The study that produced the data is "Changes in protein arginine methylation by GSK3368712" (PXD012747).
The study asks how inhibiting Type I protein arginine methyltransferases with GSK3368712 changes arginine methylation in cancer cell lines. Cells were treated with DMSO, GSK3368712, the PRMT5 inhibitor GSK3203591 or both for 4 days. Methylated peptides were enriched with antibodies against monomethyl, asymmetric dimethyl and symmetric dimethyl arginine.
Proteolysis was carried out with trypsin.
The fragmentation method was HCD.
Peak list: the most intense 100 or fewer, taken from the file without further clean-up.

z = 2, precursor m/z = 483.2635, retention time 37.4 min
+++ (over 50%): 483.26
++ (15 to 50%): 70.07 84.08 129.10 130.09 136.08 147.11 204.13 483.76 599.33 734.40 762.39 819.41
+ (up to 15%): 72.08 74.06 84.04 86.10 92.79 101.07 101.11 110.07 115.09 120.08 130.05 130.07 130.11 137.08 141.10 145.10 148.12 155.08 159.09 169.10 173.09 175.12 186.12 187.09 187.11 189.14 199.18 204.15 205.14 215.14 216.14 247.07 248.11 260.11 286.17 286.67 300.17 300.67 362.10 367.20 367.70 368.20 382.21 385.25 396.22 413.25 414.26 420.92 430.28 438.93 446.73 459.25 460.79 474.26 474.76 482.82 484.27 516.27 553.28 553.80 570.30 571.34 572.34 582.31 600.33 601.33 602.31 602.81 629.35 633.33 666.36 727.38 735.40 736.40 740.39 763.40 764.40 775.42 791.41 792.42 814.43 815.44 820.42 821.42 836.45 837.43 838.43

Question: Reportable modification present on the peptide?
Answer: Yes, the peptide bears acetylation on the N-terminus and methylation on R2.

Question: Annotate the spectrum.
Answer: 147.11 y1; 204.13 y2; 367.20 y3; 553.28 y4; 666.36 y5; 130.05 b1; 300.17 b2; 413.25 b3; 599.33 b4; 762.39 b5; 819.41 b6; 129.10 y1-H2O; 130.09 y1-NH3; 186.12 y2-H2O; 187.11 y2-NH3; 396.22 b3-NH3; 385.25 a3; 571.34 a4; 734.40 a5; 791.41 a6; 474.26 precursor-H2O^2+; 483.26 precursor^2+; 84.08 immonium K-NH3; 86.10 immonium L/I; 101.11 immonium K; 136.08 immonium Y; 159.09 immonium W; 137.08 immonium Y 13C; 148.12 y1 13C; 205.14 y2 13C; 368.20 y3 13C; 414.26 b3 13C; 474.76 precursor-H2O^2+ 13C; 483.76 precursor^2+ 13C; 484.27 precursor^2+ 13C2; 572.34 a4 13C; 600.33 b4 13C; 601.33 b4 13C2; 735.40 a5 13C; 736.40 a5 13C2; 763.40 b5 13C; 764.40 b5 13C2; 792.42 a6 13C; 820.42 b6 13C; 821.42 b6 13C2

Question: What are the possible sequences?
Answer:
- [+42.0106]-SR[+14.0157]LWYGK 99%

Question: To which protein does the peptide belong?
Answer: Isoform 4 of Oxidation resistance protein 1 (OXR1, Q8N573-4), residues 2 to 8; it is shared, with other genes numbering 1.

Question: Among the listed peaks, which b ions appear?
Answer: b1, b2, b3, b4, b5 and b6.

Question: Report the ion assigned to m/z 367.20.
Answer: Assignment for m/z 367.20: y3, i.e. the last 3 residues (YGK), charge 1+.